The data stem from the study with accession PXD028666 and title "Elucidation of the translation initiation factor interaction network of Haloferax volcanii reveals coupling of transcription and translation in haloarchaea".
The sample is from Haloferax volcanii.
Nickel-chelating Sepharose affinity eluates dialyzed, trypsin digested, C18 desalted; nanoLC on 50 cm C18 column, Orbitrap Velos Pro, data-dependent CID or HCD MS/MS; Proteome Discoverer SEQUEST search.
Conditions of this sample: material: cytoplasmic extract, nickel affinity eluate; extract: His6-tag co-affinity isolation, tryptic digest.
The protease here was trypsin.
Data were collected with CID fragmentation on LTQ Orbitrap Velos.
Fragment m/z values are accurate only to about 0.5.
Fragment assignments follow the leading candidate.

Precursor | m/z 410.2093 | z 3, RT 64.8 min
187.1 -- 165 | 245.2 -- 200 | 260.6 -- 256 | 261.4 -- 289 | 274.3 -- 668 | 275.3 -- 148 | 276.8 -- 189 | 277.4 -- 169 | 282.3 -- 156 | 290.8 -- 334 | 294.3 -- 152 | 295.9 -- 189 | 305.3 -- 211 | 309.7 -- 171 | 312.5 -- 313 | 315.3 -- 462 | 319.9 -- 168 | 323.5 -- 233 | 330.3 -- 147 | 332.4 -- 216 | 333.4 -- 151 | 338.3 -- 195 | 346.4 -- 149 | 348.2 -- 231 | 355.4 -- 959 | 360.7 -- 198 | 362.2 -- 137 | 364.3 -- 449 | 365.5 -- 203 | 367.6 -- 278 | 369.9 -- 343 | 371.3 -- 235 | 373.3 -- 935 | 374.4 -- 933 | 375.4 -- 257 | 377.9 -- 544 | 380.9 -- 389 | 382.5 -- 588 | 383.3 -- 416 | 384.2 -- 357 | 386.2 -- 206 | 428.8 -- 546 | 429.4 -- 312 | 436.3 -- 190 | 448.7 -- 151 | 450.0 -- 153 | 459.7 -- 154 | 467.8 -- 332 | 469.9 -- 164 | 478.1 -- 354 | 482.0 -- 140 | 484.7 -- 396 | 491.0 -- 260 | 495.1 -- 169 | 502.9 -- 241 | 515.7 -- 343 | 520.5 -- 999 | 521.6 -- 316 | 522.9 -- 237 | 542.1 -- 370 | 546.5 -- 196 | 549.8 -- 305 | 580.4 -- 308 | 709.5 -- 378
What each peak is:
y2+	274.3
y3+	373.3
y4+	520.5
b4+	580.4
b4++	290.8
b5+	709.5
b6++	428.8
b5++ or y3-H2O+	355.4
y4+ isotope	521.6
Potential peptides:
#1 M[Oxidation]REFEFVVR (prob. 90%)
Elemental formula: C55H85N15O15S
Theoretical neutral mass: 1227.6070 Da
Precursor error: -0.8 ppm
Cleavages seen: 4 of 8
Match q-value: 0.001
Measured neutral mass: 1227.606 Da
Order not fixed by the main ion series: M1-F4, V8-R9